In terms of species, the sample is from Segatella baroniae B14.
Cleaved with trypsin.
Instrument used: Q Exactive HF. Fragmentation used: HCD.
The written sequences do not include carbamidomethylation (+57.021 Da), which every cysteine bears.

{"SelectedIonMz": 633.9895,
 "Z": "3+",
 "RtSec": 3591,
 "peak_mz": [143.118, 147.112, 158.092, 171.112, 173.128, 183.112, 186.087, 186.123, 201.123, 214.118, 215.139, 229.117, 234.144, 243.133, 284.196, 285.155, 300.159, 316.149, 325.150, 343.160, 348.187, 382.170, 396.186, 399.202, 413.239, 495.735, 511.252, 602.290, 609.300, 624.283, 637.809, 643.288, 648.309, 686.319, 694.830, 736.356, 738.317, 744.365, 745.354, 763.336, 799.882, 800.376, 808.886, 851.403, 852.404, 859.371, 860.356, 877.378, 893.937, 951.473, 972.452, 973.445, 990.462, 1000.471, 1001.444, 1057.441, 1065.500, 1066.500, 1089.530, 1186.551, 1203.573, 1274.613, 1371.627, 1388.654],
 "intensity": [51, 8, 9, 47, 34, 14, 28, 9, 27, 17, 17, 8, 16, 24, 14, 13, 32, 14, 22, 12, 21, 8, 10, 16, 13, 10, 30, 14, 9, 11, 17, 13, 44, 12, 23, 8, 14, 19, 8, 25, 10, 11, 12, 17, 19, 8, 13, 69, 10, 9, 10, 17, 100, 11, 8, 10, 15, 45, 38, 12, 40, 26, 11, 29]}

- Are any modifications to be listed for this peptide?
  No reportable modification.

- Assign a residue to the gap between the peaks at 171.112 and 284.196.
  They sit 113.084 apart, and that matches leucine or isoleucine (L/I) (residue mass 113.084).

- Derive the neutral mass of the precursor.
  Take the m/z, subtract 1.00728, multiply what remains by 3, and you get 1898.947 Da.

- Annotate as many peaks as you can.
  147.112: y1+, 234.144: y2+, 348.187: y3+, 511.252: y4+, 648.309: y5+, 763.336: y6+, 382.170: y6++, 877.378: y7+, 990.462: y8+, 495.735: y8++, 1089.530: y9+, 1203.573: y10+, 602.290: y10++, 1274.613: y11+, 637.809: y11++, 1388.654: y12+, 694.830: y12++, 744.365: y13++, 808.886: y14++, 893.937: y16++, 171.112: b2+, 284.196: b3+, 413.239: b4+, 859.371: y7-H2O+, 860.356: y7-NH3+, 972.452: y8-H2O+, 973.445: y8-NH3+, 1186.551: y10-NH3+, 1371.627: y12-NH3+, 686.319: y12-NH3++, 799.882: y14-H2O++, 800.376: y14-NH3++, 143.118: a2+, 158.092: int(NA-CO), 186.087: int(NA), 186.123: int(VN-CO), 201.123: int(EV-CO), 214.118: int(VN), 215.139: int(IE-CO), 229.117: int(EV), 243.133: int(IE), 285.155: int(VNA), 325.150: int(EVN-H2O), 343.160: int(EVN)

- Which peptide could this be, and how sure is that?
  IGIEVNANVLNDHYNSK, high, 99%

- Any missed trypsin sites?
  None.

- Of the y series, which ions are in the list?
  y1, y2, y3, y4, y5, y6, y7, y8, y9, y10, y11, y12, y13, y14 and y16.